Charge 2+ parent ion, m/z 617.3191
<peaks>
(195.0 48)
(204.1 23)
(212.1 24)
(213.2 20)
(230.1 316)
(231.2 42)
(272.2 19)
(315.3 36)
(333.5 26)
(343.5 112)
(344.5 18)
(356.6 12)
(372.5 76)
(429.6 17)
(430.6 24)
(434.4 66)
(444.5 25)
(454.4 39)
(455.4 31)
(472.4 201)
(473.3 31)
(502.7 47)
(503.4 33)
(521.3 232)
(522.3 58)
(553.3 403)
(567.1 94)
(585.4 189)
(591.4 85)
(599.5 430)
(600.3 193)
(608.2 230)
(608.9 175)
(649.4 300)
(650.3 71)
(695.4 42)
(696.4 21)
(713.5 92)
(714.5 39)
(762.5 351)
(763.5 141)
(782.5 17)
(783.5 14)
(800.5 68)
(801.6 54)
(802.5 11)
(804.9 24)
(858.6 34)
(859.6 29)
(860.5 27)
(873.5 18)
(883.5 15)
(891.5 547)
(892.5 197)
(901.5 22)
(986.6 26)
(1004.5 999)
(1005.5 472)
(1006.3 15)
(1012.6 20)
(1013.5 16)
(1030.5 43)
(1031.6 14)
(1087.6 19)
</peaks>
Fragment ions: y2 +GK = 204.1, y4 +TE = 434.4, y5 +S = 521.3, y6 +Q = 649.4, y7 +I = 762.5, y8 +E = 891.5, y9 +L = 1004.5, y10++ +Q = 567.1, b2 +TQ = 230.1, b4 +LE = 472.4, b5 +I = 585.4, b6 +Q = 713.5, b7 +S = 800.5, b8 +T = 901.5, b9 +E = 1030.5, b10 +G = 1087.6, y9-H2O = 986.6, b2-H2O = 212.1, b4-H2O = 454.4, b6-H2O = 695.4, b7-H2O = 782.5, b8-H2O = 883.5, b9-H2O = 1012.6, p-H2O++ = 608.2, b4 13C = 473.3, y5 13C = 522.3, y6 13C = 650.3, b6 13C = 714.5, y7 13C = 763.5, y8 13C = 892.5, y9 13C = 1005.5, b9 13C = 1031.6
Interpretation: TQLEIQSTEGK (99%)
Monoisotopic mass: 1232.6248 Da
Precursor error: -1.0 ppm
Intensity explained: 70%
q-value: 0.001
Protein: Membrane protein insertase YidC (yidC, P74155)

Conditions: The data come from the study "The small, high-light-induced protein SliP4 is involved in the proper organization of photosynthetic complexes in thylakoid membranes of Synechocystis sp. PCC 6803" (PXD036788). Sampled organism(s): Synechocystis sp. PCC 6803. Enzyme used for proteolysis: trypsin. MS/MS acquired on LTQ Orbitrap Velos. Fragment m/z values are accurate only to about 0.5.